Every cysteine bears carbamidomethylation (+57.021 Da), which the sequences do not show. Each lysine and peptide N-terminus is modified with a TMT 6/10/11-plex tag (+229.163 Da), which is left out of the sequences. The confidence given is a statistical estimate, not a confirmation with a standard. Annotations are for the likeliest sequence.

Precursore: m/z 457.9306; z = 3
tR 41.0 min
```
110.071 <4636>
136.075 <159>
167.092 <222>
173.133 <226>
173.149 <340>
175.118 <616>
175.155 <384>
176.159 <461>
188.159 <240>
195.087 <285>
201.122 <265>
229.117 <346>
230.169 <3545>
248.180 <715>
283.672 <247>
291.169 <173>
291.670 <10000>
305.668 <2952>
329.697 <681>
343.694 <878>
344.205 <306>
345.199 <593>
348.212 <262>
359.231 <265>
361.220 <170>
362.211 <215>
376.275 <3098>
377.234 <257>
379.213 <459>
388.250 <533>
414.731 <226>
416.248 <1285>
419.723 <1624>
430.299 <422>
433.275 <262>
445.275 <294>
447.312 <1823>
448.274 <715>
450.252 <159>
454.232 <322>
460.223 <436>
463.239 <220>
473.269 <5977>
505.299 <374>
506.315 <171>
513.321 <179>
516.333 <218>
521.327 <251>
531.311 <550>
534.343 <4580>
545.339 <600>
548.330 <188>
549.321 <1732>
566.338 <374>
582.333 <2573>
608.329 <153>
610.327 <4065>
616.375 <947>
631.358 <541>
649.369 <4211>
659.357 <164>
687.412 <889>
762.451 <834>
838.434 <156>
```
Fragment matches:
mz,ion
376.275,y1 +K
447.312,y2 +A
534.343,y3 +S
649.369,y4 +D
762.451,y5 +L
416.248,b1 +W
473.269,b2 +G
610.327,b3 +H
305.668,b3 2+
362.211,b4 2+ +L
838.434,b5 +D
419.723,b5 2+
463.239,b6 2+ +S
516.333,y3-H2O
631.358,y4-H2O
454.232,b6-H2O 2+
388.250,a1
445.275,a2
582.333,a3
167.092,int GH-CO
195.087,int GH
201.122,int LD-CO
229.117,int LD
110.071,imm. H
230.169,cleaved tag
Possible identities:
* WGHLDSAK | 99%
Chemical formula: C57[13C]8H100N14[15N]2O16
Calculated mass: 1370.7712 Da
Mass error: -0.9 ppm
Intensity explained: 63%
Backbone bonds with an ion: 7 of 7
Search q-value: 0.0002
Protein match: Protein O-mannosyl-transferase TMTC4 (Tmtc4, Q8BG19)
Observed mass: 1370.770 Da
Likely co-fragmented peptide: FATHAAALSVR, charge 3, m/z 458.27; its peaks: y1 175.118, y3 361.220, b2 448.274, y5 545.339, b3 549.321, y6 616.375, y7 687.412

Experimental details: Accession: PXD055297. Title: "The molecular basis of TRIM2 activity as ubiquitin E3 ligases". Species in the dataset: Homo sapiens and Mus musculus. Sample conditions: method: TMT isobaric labelling, high pH reversed-phase fractionation, nanoLC-MS/MS DDA; fraction: fraction 3. Protease for the digest: trypsin. Spectra were acquired by HCD fragmentation.